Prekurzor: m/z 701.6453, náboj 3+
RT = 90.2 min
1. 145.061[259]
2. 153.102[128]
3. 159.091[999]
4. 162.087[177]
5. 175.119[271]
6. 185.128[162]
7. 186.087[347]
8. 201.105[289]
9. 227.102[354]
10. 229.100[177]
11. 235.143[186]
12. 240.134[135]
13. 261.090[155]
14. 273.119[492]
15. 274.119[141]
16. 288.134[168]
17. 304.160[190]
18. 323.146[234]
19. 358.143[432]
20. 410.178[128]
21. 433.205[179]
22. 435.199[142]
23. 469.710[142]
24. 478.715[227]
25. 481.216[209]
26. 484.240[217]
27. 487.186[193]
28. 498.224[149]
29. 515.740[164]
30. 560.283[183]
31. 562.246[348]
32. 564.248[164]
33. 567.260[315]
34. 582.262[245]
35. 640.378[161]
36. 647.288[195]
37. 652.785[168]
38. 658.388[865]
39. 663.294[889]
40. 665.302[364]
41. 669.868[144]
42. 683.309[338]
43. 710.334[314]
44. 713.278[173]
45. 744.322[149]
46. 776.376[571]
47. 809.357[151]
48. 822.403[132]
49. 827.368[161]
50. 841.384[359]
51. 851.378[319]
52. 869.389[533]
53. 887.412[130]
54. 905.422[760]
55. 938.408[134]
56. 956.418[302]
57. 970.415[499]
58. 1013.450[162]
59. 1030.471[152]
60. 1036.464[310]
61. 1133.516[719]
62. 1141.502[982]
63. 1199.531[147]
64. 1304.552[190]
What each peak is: 175.12 (y1 +R), 304.16 (y2 +E), 433.21 (y3 +E), 562.25 (y4 +E), 663.29 (y5 +T), 776.38 (y6 +L), 905.42 (y7 +E), 1036.46 (y8 +M), 1133.52 (y9 +P), 567.26 (y9++), 484.24 (b4), 710.33 (b6 +PE), 841.38 (b7 +M), 970.42 (b8 +E), 323.15 (y5-H2O++), 887.41 (y7-H2O), 240.13 (b2-H2O), 358.14 (internal-PEM), 487.19 (internal-EPEM), 713.28 (internal-PEPEME)
Top hit: KEPEPEMEPMELTEEER
Conf.: 0.99
Mods: none
Molecular formula: C87H139N21O35S2
Theoretical neutral mass: 2101.9184 Da
Matched intensity: 39%
Cleavages seen: 12 of 16
Observed mass: 2101.914 Da
Order not shown by the fragments: K1-E4, P5-E6

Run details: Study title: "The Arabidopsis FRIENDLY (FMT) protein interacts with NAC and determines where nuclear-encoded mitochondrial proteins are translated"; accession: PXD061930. Organism of origin: Arabidopsis thaliana. Recorded for this sample: material: seedlings; time: 8 days growth, 6 h biotin labelling; medium: liquid medium; extract: streptavidin-purified biotinylated proteins, on-bead trypsin digest. Enzyme: trypsin. These spectra were measured on Q Exactive Plus.